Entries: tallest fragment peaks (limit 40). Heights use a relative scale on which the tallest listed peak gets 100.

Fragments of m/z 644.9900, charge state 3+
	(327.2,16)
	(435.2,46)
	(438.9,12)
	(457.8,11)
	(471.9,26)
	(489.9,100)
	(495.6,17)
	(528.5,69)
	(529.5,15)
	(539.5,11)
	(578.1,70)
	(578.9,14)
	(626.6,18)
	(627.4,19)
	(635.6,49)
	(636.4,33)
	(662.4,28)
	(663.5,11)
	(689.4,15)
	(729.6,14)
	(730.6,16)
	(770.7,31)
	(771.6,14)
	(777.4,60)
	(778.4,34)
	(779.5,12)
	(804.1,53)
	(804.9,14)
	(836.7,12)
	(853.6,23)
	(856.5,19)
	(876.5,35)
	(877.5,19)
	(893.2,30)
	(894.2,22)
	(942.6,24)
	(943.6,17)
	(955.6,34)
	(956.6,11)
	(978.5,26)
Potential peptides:
1. NLVFGPIDVPC[Carbamidomethyl]TGSMPTK (prob. 90%)
Formula: C85H137N21O26S2; Explained intensity: 29%; Bond coverage: 6 of 17; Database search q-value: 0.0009; Organism: Chlamydomonas reinhardtii; Observed mass: 1931.948 Da
Ions assigned: 327.2 b3 | 489.9 y9(2+) | 539.5 y10(2+) | 729.6 b14(2+) | 730.6 y14(2+) | 804.1 y15(2+) | 853.6 y16(2+) | 856.5 b8 | 955.6 b9 | 956.6 b9+i | 978.5 y9

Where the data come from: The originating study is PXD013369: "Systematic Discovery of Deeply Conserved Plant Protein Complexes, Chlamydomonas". Derived from Chlamydomonas reinhardtii. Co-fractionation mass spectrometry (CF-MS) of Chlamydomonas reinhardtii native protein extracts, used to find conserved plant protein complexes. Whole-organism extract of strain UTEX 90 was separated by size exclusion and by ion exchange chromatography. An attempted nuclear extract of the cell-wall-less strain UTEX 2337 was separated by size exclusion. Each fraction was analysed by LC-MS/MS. The sample: run type: fraction series; strain: UTEX 2337 (cell wall-less); material: whole cells; extract: nuclear extract (CelLytic PN kit); method: size exclusion fractionation (BioSep-SEC-s4000), Orbitrap Fusion; fraction: 27. Protease for the digest: trypsin. Fragments were measured at unit resolution, so match them within 0.5 m/z.